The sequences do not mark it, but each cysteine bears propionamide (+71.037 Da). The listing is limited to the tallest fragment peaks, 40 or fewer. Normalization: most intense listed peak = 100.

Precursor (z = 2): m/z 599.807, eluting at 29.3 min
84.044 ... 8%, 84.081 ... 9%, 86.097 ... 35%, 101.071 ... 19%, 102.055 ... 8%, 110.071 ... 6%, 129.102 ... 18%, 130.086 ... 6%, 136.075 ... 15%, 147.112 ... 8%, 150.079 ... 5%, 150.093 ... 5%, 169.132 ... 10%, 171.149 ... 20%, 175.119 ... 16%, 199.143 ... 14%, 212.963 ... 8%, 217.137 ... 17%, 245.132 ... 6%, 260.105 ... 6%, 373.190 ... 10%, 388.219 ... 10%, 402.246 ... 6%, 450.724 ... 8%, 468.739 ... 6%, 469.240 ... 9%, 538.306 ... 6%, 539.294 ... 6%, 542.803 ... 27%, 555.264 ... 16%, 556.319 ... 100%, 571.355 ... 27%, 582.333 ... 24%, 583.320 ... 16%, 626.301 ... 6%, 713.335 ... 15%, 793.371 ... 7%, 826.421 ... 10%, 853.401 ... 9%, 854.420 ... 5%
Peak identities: {"immonium Q-NH3": 84.044, "immonium K-NH3": 84.081, "immonium L/I": 86.097, "immonium Q": 101.071, "immonium H": 110.071, "y1-H2O": 129.102, "y1-NH3": 130.086, "y1": 147.112, "a2": 217.137, "b2": 245.132, "b3": 373.190, "y8-H2O++": 468.739, "b4-NH3": 469.240, "y4": 555.264, "y5": 626.301, "y6": 713.335, "y7": 826.421}
Interpretation: IMQLSAPHCK
Match confidence: near certain, 99%
Matched intensity: 36%; Neutral mass: 1197.599 Da

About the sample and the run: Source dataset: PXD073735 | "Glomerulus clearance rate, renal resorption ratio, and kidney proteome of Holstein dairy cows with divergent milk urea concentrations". Organism(s): Bos taurus. Sample conditions: strain: German Holstein; material: kidney cortex and medulla; medium: total mixed ration, 15% crude protein. enzyme=trypsin. Mass spectrometer used: Q Exactive HF.